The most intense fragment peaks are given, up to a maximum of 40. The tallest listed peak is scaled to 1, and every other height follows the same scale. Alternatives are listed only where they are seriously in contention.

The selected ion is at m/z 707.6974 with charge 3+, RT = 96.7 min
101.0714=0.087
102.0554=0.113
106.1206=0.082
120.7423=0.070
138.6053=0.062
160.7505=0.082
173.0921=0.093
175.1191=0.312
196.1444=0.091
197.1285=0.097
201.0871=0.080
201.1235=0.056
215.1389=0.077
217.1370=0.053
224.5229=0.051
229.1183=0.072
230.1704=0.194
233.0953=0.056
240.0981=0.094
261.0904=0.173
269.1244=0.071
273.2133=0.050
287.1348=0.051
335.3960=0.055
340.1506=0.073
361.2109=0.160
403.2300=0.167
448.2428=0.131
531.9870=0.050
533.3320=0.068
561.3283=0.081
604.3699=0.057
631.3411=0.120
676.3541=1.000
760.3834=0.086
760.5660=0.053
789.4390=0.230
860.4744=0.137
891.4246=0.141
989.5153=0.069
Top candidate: [TMT6plex]-MSLDLAEQIMEIDVER (near certain, 99%)
Theoretical neutral mass: 2120.0696 Da
Bond coverage: 12 of 15
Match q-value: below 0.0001
Precursor neutral mass: 2120.070 Da
Peak assignments: 676.3541 b4, 175.1191 y1, 789.4390 b5, 230.1704 intact tag, 261.0904 int(ME), 403.2300 y3, 361.2109 b1, 891.4246 y7, 860.4744 b6, 448.2428 b2, 631.3411 y5, 102.0554 Imm-E, 173.0921 int(AE-28), 101.0714 Imm-Q, 760.3834 y6, 561.3283 b3, 201.0871 int(AE), 229.1183 int(LD), 989.5153 b7, 533.3320 a3, 201.1235 int(SL), 233.0953 int(ME-28), 287.1348 y2-17

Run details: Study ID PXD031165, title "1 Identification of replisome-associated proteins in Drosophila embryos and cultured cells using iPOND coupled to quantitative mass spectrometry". Origin (species): Drosophila melanogaster. Recorded for this sample: material: whole embryos; time: 3-5 h after egg laying (post-MZT); extract: iPOND streptavidin pull-down of EdU-labelled nascent chromatin; multiplexed conditions: EdU pulse and thymidine chase replicates. Digested with trypsin. Tandem mass spectra were obtained by HCD.